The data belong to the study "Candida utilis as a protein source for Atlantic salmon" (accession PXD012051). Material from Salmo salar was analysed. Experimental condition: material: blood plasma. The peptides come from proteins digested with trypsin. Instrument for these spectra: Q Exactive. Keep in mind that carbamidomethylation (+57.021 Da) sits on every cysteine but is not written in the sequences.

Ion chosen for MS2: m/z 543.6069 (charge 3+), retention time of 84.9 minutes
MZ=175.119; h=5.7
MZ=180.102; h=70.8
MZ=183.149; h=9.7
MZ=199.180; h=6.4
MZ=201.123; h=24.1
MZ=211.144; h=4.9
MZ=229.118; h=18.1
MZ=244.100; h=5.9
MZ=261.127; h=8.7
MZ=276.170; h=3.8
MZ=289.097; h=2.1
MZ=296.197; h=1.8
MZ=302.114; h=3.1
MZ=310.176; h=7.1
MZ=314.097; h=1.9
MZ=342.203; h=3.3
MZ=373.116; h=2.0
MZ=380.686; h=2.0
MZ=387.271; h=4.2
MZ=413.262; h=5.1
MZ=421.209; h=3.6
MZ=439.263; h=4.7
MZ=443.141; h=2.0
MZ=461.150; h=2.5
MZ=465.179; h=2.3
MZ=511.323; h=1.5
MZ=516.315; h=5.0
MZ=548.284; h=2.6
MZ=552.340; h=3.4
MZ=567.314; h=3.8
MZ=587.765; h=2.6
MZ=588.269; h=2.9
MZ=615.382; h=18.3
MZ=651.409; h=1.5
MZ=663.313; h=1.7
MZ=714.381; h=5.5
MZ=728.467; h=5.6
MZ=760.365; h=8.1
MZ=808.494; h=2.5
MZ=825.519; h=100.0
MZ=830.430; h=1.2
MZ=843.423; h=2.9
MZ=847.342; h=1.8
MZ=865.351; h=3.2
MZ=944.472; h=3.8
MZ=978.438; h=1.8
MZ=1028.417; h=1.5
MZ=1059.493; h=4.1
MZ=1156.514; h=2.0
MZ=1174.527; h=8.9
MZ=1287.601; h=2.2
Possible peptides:
* IDLLDDTEFKEYK, 0.99
PTMs: none | Chemical formula: C74H113N15O26 | Precursor mass error: +0.5 ppm | Intensity explained: 24% | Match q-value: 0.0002 | From protein: Apolipoprotein A-I (APOA1, B5XBH3) | Organism: Salmo salar | Measured neutral mass: 1627.799 Da | Peptide ends: one end was not made by the enzyme
Ion assignments:
- a2, 201.123
- b2, 229.118
- y2, 310.176
- b3, 342.203
- y3-H2O, 421.209
- internal DDTE, 461.150
- y4, 567.314
- y9²⁺, 587.765
- y9²⁺ 13C, 588.269
- y5, 714.381
- y6, 843.423
- y7, 944.472
- y8, 1059.493
- y9-H2O, 1156.514
- y9, 1174.527
- y10, 1287.601